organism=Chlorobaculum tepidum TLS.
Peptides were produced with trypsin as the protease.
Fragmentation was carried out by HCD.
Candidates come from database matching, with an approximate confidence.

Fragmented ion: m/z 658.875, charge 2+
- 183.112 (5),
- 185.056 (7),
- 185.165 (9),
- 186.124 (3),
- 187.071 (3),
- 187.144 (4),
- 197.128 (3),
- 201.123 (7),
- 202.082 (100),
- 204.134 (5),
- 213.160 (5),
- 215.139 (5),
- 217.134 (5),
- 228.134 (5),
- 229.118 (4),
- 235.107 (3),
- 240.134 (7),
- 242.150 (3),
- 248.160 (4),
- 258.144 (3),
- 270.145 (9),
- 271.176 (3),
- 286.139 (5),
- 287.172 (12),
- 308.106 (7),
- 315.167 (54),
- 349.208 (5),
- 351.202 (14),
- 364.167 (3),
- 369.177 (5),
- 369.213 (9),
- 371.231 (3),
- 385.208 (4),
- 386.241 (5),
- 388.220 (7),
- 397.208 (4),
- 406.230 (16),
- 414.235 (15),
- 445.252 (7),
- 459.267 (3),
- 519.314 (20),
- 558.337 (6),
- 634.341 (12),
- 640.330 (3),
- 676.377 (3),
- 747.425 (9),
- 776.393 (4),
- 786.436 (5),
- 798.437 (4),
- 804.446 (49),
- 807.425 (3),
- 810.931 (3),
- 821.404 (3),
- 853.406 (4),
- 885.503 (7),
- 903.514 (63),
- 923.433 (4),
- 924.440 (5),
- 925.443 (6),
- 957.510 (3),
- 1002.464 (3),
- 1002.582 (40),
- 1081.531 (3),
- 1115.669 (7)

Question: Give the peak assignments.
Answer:
mz,ion
248.160,y2 +TK
349.208,y3 +T
406.230,y4 +G
519.314,y5 +I
634.341,y6 +D
747.425,y7 +L
804.446,y8 +G
903.514,y9 +V
1002.582,y10 +V
1115.669,y11 +I
558.337,y11++
202.082,b2 +SN
315.167,b3 +I
414.235,b4 +V
798.437,b8
388.220,y4-H2O
786.436,y8-H2O
885.503,y9-H2O
185.056,b2-NH3
397.208,b4-NH3
287.172,a3
386.241,a4
185.165,internal IV-CO
201.123,internal LD-CO
213.160,internal IV
228.134,internal NI
229.118,internal LD
286.139,internal GLD
385.208,internal VGLD

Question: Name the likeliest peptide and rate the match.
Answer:
#1 SNIVVGLDIGTTK (confidence 0.99)

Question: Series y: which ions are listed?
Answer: y2, y3, y4, y5, y6, y7, y8, y9, y10 and y11.

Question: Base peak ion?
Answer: m/z 202.082, ion b2, the first 2 residues (SN), charge 1+.

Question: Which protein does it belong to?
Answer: Cell division protein FtsA (ftsA, Q8KGD7), residues 10 to 22.

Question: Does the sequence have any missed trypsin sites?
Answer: No missed sites.